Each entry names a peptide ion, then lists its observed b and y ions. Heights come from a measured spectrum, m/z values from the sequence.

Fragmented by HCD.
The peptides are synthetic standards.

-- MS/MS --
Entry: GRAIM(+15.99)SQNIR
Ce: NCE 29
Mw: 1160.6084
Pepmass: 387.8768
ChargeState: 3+
175.119  0.32 y1
214.130  0.07 b2
273.147  0.10 b5^2
285.167  0.22 b3
288.203  0.19 y2
316.663  0.03 b6^2
398.251  1.00 b4
402.246  0.74 y3
530.305  0.19 y4
545.286  0.19 b5
617.337  0.54 y5
632.318  0.05 b6

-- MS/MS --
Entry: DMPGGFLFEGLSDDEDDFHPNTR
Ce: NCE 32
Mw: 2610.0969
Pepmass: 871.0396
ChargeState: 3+
175.119  0.07 y1
247.075  0.05 b2
276.167  0.02 y2
312.664  0.06 y5^2
386.198  0.05 y6^2
390.210  0.05 y3
443.712  0.03 y7^2
487.262  1.00 y4
565.747  0.02 y9^2
623.260  0.06 y10^2
624.321  0.20 y5
680.774  0.04 y11^2
724.290  0.16 y12^2
771.390  0.15 y6
780.832  0.04 y13^2
809.342  0.25 y14^2
873.864  0.19 y15^2
886.417  0.09 y7
947.398  0.26 y16^2
1001.444  0.06 y8
1003.940  0.10 y17^2
1077.474  0.04 y18^2
1105.985  0.04 y19^2
1130.486  0.07 y9
1134.496  0.07 y20^2
1183.022  0.12 y21^2
1245.513  0.09 y10
1360.540  0.05 y11
1447.572  0.12 y12
1617.678  0.05 y14

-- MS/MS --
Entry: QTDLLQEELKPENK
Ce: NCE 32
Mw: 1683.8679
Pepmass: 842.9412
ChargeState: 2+
147.113  0.07 y1
230.114  0.08 b2
261.156  0.18 y2
345.140  0.15 b3
458.225  0.19 b4
487.251  1.00 y4
571.309  0.08 b5
615.346  0.22 y5
728.430  0.10 y6
857.473  0.10 y7
986.515  0.21 y8
1114.574  0.22 y9
1227.658  0.18 y10
1455.769  0.08 y12

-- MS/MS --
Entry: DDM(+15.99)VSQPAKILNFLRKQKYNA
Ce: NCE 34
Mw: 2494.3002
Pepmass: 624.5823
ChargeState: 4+
204.098  0.17 y2
231.061  0.48 b2
367.161  0.19 y3
378.097  1.00 b3
495.256  0.09 y4
503.296  0.02 y12^3
545.995  0.09 y13^3
564.197  0.02 b5
569.674  0.06 y14^3
584.335  0.08 y9^2
602.025  0.86 y15^3
625.005  0.05 b16^3
641.357  0.19 y10^2
644.711  0.04 y16^3
673.721  0.52 y17^3
697.899  0.29 y11^2
706.744  0.51 y18^3
751.410  0.03 y6
754.441  0.30 y12^2
755.756  0.17 y19^3
818.488  0.20 y13^2
854.007  0.19 y14^2
902.533  0.71 y15^2
966.562  0.04 y16^2
1010.079  0.11 y17^2

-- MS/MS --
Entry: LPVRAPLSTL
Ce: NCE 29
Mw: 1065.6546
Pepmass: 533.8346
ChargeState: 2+
132.102  0.40 y1
211.144  0.17 b2
233.150  0.86 y2
269.179  0.02 b5^2
310.213  0.02 b3
317.705  0.17 b6^2
320.182  0.14 y3
374.247  0.17 b7^2
417.763  0.15 b8^2
466.314  0.12 b4
468.287  0.25 b9^2
477.293  0.77 y9^2
530.318  0.11 y5
537.351  0.22 b5
601.356  0.05 y6
634.404  0.26 b6
747.488  0.94 b7
757.457  0.16 y7
834.520  1.00 b8
856.525  0.36 y8
935.567  0.52 b9
953.578  0.45 y9

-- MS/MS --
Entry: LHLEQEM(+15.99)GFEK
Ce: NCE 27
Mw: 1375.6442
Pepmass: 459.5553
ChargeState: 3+
147.113  0.22 y1
240.626  0.01 y4^2
247.142  0.01 b4^2
251.150  0.65 b2
276.155  0.18 y2
311.171  0.07 b5^2
314.144  0.09 y5^2
364.234  0.30 b3
375.693  0.04 b6^2
378.665  0.01 y6^2
423.224  0.11 y3
449.210  0.04 b7^2
480.245  1.00 y4
493.277  0.31 b4
621.336  0.30 b5
627.281  0.41 y5
750.378  0.19 b6
756.323  0.14 y6
884.382  0.01 y7
897.413  0.02 b7
954.435  0.03 b8